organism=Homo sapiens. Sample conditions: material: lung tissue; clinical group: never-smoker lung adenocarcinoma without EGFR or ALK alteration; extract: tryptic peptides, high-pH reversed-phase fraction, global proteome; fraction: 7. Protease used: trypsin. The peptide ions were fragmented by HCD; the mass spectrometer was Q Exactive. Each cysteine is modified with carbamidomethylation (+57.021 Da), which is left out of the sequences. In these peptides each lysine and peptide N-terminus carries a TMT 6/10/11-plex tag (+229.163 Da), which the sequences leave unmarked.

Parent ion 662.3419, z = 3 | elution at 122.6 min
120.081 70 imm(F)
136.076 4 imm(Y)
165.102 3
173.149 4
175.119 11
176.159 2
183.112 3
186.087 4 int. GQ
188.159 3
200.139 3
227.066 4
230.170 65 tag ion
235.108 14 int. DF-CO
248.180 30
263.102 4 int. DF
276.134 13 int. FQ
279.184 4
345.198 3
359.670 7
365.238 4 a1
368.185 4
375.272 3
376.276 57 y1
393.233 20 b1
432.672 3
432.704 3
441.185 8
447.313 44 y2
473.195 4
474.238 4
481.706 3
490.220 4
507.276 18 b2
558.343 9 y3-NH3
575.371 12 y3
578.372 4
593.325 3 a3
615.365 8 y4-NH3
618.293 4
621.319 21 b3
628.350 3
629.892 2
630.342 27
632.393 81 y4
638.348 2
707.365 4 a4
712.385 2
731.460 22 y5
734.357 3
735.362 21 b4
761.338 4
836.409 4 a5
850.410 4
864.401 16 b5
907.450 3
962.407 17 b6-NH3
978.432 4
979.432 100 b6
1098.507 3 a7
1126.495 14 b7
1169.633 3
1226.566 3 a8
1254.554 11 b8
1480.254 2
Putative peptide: YNNNEDFQVGQAK (high, 99%)
PTMs: only the fixed ones | Chemical formula: C81[13C]8H135N21[15N]2O28 | Backbone bonds with an ion: 12 of 12 | Precursor neutral mass: 1984.004 Da | Residues whose order the peaks leave open: none